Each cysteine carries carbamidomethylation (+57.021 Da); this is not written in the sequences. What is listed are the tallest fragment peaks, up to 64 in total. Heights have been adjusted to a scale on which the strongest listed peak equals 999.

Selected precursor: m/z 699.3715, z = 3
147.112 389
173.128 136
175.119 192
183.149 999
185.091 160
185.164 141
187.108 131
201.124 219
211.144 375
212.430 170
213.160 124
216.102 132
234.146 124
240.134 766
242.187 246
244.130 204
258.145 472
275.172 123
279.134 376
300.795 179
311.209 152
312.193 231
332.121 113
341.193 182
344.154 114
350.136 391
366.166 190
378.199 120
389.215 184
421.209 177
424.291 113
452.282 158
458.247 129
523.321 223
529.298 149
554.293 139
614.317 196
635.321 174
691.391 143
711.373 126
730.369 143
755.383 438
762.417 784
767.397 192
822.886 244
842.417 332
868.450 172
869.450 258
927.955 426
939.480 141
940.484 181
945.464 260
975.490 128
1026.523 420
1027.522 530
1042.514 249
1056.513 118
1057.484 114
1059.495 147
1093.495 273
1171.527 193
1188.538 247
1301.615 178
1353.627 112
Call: IKPITNQIECHPYLNQK - 0.99
Molecular formula: C93H150N26O27S
Precursor mass error: +2.0 ppm
Intensity explained: 26%
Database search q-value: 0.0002
Labelled peaks: 147.112: y1 | 275.172: y2 | 389.215: y3 | 762.417: y6 | 1059.495: y8 | 1188.538: y9 | 1301.615: y10 | 822.886: y13 2+ | 927.955: y15 2+ | 242.187: b2 | 975.490: b16 2+ | 258.145: y2-NH3 | 1171.527: y9-NH3 | 344.154: TNQ internal | 554.293: PITNQ internal

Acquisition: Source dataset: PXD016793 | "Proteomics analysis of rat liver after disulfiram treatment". The sample was prepared from Rattus norvegicus. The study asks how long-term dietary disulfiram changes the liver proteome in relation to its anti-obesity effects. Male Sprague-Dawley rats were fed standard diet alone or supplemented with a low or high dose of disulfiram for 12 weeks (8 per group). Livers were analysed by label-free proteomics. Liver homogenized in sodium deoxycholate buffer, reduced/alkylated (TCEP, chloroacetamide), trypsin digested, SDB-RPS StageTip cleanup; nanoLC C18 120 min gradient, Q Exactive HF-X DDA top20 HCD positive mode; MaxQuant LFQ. Sample conditions: strain: Sprague-Dawley; material: liver; treatment: disulfiram; dose: 100 mg/kg body weight; medium: standard diet; time: 12 weeks. Digest: trypsin. Peptides were fragmented with HCD.